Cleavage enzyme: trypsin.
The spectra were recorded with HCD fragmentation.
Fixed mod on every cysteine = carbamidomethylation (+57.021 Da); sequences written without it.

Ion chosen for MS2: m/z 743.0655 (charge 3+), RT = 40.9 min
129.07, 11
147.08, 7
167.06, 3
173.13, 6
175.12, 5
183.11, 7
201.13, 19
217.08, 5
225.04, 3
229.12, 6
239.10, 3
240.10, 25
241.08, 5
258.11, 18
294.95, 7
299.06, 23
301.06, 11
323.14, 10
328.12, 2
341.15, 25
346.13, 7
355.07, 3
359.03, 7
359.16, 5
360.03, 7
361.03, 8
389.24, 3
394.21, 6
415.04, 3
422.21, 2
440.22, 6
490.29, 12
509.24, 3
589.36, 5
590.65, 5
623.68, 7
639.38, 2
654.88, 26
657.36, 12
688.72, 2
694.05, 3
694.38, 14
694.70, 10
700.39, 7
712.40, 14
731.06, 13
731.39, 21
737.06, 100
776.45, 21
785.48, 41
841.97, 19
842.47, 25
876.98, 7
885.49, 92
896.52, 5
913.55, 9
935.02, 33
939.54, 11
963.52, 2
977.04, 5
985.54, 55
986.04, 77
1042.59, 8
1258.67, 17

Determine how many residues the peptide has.
It contains 19 residues.

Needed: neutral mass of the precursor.
2226.175 Da; that is (m/z − 1.00728) times 3.

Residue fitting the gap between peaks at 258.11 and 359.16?
The gap is 101.05, which matches threonine (T), residue mass 101.05.

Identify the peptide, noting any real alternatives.
#1 EQTVSMKDNVRPLQQLGQR, 99%

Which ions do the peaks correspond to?
173.13 internal TV-CO, 175.12 y1, 183.11 internal TV-H2O, 201.13 internal TV, 240.10 b2-H2O, 241.08 b2-NH3, 258.11 b2, 341.15 b3-H2O, 359.16 b3, 440.22 b4-H2O, 623.68 y16+++, 654.88 y11++, 657.36 y17+++, 712.40 y12++, 737.06 precursor-H2O+++, 776.45 y13++, 841.97 y14++, 842.47 y14++ iso1, 876.98 y15-NH3++, 885.49 y15++, 935.02 y16++, 939.54 y8, 985.54 y17++, 986.04 y17++ iso1